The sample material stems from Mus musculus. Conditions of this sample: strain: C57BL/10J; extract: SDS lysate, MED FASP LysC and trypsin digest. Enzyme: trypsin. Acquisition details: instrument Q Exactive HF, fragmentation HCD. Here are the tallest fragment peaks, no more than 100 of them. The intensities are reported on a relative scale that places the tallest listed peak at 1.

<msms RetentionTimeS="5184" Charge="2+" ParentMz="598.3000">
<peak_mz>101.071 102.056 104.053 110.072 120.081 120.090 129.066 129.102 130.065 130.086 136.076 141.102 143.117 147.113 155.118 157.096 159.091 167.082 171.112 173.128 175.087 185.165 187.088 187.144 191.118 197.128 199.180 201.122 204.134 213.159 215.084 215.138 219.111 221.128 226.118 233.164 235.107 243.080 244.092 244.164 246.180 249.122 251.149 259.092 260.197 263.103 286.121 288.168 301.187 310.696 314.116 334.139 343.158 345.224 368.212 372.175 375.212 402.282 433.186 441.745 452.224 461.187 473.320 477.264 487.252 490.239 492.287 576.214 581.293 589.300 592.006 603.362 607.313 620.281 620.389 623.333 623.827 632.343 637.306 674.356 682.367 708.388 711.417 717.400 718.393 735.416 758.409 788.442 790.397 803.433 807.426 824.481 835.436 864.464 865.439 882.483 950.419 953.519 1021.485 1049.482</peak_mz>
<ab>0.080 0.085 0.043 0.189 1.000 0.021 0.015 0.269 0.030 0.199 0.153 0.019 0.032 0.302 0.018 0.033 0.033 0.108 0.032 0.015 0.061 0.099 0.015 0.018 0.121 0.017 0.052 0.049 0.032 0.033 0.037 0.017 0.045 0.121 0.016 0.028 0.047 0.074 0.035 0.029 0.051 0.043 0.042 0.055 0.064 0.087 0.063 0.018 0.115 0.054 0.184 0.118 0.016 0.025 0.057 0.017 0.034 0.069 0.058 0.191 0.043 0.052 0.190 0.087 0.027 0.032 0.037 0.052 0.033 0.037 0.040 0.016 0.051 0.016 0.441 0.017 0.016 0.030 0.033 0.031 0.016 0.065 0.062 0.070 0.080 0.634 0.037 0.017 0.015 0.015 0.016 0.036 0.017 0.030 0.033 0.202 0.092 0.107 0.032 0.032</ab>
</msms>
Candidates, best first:
* [-17.0265]-QMAFDFARVK - very strong, 99%
Formula: C55H82N14O14S; Calculated monoisotopic mass: 1194.5856 Da; Error: -0.1 ppm; Matched intensity: 67%; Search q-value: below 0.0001; Protein match: Clathrin coat assembly protein AP180 (Snap91, Q61548); Taxon: Mus musculus; Neutral mass: 1194.585 Da; Stretches of unproven order: Q1-M2
Identified fragments:
| m/z | ion |
|---|---|
| 147.113 | y1 +K |
| 246.180 | y2 +V |
| 402.282 | y3 +R |
| 473.320 | y4 +A |
| 620.389 | y5 +F |
| 310.696 | y5++ |
| 735.416 | y6 +D |
| 368.212 | y6++ |
| 882.483 | y7 +F |
| 441.745 | y7++ |
| 953.519 | y8 +A |
| 477.264 | y8++ |
| 243.080 | b2 +[-17.0265]-QM |
| 314.116 | b3 +A |
| 461.187 | b4 +F |
| 576.214 | b5 +D |
| 950.419 | b8 +FAR |
| 1049.482 | b9 +V |
| 129.102 | y1-H2O |
| 130.086 | y1-NH3 |
| 603.362 | y5-NH3 |
| 717.400 | y6-H2O |
| 718.393 | y6-NH3 |
| 215.084 | a2 |
| 286.121 | a3 |
| 589.300 | p-H2O++ |
| 191.118 | internal AF-CO |
| 219.111 | internal AF |
| 235.107 | internal FD-CO |
| 263.103 | internal FD |
| 334.139 | internal AFD |
| 375.212 | internal FAR |
| 490.239 | internal DFAR |
| 101.071 | Imm-Q |
| 104.053 | Imm-M |
| 120.081 | Imm-F |